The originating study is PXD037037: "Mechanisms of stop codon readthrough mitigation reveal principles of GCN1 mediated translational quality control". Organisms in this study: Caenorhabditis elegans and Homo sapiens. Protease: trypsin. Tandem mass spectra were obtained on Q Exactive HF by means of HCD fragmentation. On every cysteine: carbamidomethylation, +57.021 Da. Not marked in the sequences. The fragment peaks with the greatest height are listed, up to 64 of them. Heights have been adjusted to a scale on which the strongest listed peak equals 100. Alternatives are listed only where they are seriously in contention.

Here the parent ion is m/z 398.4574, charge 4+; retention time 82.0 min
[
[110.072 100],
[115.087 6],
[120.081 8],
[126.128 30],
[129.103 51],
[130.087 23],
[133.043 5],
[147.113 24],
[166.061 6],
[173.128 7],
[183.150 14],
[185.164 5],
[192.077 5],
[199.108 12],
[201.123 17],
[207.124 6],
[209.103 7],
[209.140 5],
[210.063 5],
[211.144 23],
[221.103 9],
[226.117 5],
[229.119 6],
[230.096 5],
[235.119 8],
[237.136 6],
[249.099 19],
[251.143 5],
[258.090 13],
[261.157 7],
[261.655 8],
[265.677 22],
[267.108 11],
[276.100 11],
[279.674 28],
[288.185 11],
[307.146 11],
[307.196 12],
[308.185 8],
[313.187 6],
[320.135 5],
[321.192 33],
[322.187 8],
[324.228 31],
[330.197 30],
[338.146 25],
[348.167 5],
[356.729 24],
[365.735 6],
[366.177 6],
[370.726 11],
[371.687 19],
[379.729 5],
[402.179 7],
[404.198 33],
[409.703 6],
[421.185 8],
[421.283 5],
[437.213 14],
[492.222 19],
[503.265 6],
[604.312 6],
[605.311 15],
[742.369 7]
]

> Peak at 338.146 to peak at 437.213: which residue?
Observed 99.067, residue mass 99.068, matched to valine (V).

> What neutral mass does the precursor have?
1589.800 Da, obtained as 4 × (m/z − 1.00728).

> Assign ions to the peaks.
y(1) at 147.11, y(2) at 261.16, y(3) at 421.19, y(4) at 492.22, y(5) at 605.31, y(6) at 742.37, y(6)(2+) at 371.69, b(3) at 338.15, b(4) at 437.21, y(1)-18 at 129.10, y(1)-17 at 130.09, b(3)-18 at 320.14, LAH internal at 322.19, EHV-18 internal at 348.17, EHV internal at 366.18, immonium H at 110.07, immonium C(cam) at 133.04

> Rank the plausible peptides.
1. AEHVLDLAHIACNK (99%)

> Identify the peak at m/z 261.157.
You are looking at y(2) at m/z 261.157, which corresponds to the last 2 residues (NK), charge 1+.